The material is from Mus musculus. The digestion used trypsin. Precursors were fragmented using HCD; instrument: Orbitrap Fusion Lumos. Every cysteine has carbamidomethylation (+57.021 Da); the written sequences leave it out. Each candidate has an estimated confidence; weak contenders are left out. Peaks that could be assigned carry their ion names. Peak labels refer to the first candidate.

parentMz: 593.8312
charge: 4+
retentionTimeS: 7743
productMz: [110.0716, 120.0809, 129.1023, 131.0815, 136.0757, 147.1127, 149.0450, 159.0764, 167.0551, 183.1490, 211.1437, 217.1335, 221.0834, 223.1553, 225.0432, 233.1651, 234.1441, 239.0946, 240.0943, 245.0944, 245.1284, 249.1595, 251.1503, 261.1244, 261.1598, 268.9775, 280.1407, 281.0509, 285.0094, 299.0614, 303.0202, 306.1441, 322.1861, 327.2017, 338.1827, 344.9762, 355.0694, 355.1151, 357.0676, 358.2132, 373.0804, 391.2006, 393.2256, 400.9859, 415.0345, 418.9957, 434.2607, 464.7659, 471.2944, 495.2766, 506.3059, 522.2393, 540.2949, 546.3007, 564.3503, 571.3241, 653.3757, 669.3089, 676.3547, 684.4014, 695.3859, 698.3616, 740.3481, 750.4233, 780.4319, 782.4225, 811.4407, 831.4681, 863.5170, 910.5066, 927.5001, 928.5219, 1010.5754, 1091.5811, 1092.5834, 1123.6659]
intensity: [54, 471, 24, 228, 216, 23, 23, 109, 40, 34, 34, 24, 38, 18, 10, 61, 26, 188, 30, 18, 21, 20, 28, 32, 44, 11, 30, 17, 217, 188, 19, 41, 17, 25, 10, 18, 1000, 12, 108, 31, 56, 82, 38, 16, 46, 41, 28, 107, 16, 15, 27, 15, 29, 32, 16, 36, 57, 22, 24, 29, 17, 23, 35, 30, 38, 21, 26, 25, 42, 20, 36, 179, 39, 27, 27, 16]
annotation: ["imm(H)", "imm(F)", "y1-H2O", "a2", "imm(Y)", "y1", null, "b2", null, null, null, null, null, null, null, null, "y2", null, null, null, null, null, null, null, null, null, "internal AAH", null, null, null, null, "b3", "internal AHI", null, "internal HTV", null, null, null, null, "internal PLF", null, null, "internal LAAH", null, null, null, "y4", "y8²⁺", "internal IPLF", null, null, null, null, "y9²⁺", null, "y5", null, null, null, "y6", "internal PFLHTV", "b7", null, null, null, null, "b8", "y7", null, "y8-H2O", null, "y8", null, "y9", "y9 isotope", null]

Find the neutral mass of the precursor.
2371.296 Da, which is the difference m/z − 1.00728 multiplied by 4.

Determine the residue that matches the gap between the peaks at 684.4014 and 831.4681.
Observed 147.0667, residue mass 147.0684, matched to phenylalanine (F).

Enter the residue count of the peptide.
21 residues long.

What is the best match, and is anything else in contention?
1) SAFLAAHIPLFLYPFLHTVSK (prob. 99%)

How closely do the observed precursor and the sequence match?
Calculation gives m/z 593.8346, hence an error of -5.7 ppm.